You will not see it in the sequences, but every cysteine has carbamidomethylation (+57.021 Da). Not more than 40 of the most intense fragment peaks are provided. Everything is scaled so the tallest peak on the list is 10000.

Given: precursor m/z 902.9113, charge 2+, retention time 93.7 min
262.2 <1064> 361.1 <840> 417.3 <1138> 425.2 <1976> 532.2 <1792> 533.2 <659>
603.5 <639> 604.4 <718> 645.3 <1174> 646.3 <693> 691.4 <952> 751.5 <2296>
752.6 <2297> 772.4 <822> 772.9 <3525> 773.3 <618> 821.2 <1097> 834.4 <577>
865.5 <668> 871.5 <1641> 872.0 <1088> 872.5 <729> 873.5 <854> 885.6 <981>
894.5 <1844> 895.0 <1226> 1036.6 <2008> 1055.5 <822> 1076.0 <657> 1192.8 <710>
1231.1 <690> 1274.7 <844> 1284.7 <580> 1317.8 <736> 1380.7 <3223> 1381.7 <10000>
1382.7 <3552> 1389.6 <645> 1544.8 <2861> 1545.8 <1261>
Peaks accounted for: [(417.3, "y3"), (532.2, "y4"), (645.3, "y5"), (1380.7, "y11"), (772.4, "y12^2+"), (262.2, "b2"), (425.2, "b3"), (533.2, "y4 isotope")]
Ranking:
#1 NM(+15.99)YPTM(+15.99)YNLLDIER (90%)
Modifications: oxidation on M2 and oxidation on M6; Elemental formula: C78H121N19O26S2; Calculated mass: 1803.8172 Da; Matched intensity: 20%; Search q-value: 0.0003; Protein: Acetyl-CoA carboxylase (AB1Y20_014521, A0AB34IBJ9); Location: 1260-1273; Species: Prymnesium parvum

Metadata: organism=Prymnesium parvum. Experimental condition: strain: 12B1; material: lyophilized cell pellet; extract: tryptic peptides (urea/SDS lysate). The proteins underwent trypsin digestion. These are CID spectra acquired on Orbitrap Fusion. Expect fragment mass errors of up to 0.5 m/z.